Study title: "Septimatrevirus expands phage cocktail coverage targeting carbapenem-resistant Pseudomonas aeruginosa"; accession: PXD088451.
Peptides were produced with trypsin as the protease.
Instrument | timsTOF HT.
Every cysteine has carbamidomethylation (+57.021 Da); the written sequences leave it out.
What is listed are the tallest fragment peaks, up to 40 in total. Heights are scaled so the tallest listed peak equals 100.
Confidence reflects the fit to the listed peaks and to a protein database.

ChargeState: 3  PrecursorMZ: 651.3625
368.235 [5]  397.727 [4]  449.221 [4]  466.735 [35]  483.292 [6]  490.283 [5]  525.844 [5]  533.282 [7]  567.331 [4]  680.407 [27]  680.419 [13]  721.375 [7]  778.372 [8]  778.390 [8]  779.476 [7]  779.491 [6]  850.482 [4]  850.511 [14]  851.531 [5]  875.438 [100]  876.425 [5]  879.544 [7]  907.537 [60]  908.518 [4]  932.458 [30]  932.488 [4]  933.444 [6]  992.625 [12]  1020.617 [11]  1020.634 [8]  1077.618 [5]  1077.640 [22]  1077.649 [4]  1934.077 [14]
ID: LGGKPNLVAGIGPGSTTAWR
Chance of being right: 99%
Mods: none
Calculated monoisotopic mass: 1951.0639 Da
Error: +0.9 ppm
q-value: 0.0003
Observed mass: 1951.066 Da
Fragment assignments: {"533.282": "y4", "778.390": "y7", "875.438": "y8", "932.458": "y9", "466.735": "y9++", "567.331": "b6", "680.407": "b7", "779.476": "b8", "850.511": "b9", "907.537": "b10", "1020.617": "b11", "1077.640": "b12", "879.544": "a10", "992.625": "a11"}